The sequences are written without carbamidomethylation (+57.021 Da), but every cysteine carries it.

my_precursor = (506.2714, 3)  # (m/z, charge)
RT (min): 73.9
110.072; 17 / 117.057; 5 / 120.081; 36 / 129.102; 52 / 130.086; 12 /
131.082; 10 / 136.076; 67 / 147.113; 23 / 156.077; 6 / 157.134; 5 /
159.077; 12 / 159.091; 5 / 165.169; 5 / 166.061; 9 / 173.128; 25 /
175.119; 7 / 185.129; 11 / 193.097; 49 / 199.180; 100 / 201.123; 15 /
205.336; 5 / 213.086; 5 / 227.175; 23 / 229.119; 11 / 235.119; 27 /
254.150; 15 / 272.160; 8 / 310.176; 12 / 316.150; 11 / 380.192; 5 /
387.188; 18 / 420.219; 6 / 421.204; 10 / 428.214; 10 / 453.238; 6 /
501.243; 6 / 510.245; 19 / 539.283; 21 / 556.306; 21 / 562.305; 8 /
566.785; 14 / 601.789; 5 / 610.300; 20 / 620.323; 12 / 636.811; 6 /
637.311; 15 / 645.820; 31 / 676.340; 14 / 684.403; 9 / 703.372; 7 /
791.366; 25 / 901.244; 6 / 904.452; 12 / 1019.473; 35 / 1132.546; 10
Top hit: LLASIDIDHTQYK, 99%
Molecular formula: C68H109N17O22; Precursor mass error: -0.6 ppm; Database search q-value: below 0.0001; Protein: Myosin-3 (Myh3, P13541); Organism: Mus musculus; Observed mass: 1515.792 Da
Assignments:
110.072; 17 (immonium H) / 117.057; 5 (?) / 120.081; 36 (?) / 129.102; 52 (y1-H2O) / 130.086; 12 (y1-NH3) /
131.082; 10 (internal AS-CO) / 136.076; 67 (immonium Y) / 147.113; 23 (y1) / 156.077; 6 (?) / 157.134; 5 (internal LA-CO) /
159.077; 12 (internal AS) / 159.091; 5 (?) / 165.169; 5 (?) / 166.061; 9 (?) / 173.128; 25 (internal SI-CO) /
175.119; 7 (?) / 185.129; 11 (internal LA) / 193.097; 49 (?) / 199.180; 100 (a2) / 201.123; 15 (internal SI) /
205.336; 5 (?) / 213.086; 5 (?) / 227.175; 23 (b2) / 229.119; 11 (internal ID) / 235.119; 27 (?) /
254.150; 15 (internal LAS-H2O) / 272.160; 8 (internal LAS) / 310.176; 12 (y2) / 316.150; 11 (internal SID) / 380.192; 5 (?) /
387.188; 18 (internal ASID) / 420.219; 6 (?) / 421.204; 10 (y3-NH3) / 428.214; 10 (?) / 453.238; 6 (?) /
501.243; 6 (?) / 510.245; 19 (y8++) / 539.283; 21 (y4) / 556.306; 21 (?) / 562.305; 8 (?) /
566.785; 14 (y9++) / 601.789; 5 (y10-NH3++) / 610.300; 20 (y10++) / 620.323; 12 (?) / 636.811; 6 (y11-H2O++) /
637.311; 15 (y11-NH3++) / 645.820; 31 (y11++) / 676.340; 14 (y5) / 684.403; 9 (?) / 703.372; 7 (?) /
791.366; 25 (y6) / 901.244; 6 (?) / 904.452; 12 (y7) / 1019.473; 35 (y8) / 1132.546; 10 (?)

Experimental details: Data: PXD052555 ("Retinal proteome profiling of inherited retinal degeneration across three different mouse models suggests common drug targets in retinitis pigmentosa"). Sample species: Mus musculus. Retinal proteomes of inherited retinal degeneration mouse models were compared with age- and sex-matched wild-type mice to find shared disease pathways and possible drug targets in retinitis pigmentosa. This set holds the rd10 cohort reared in darkness to postnatal day 28, then moved to cyclic light and sampled at postnatal day 38, with 6 rd10 and 6 wild-type retinas analysed by data-dependent acquisition. Enzymatic digestion was performed using trypsin. Fragmentation: HCD; instrument: Q Exactive.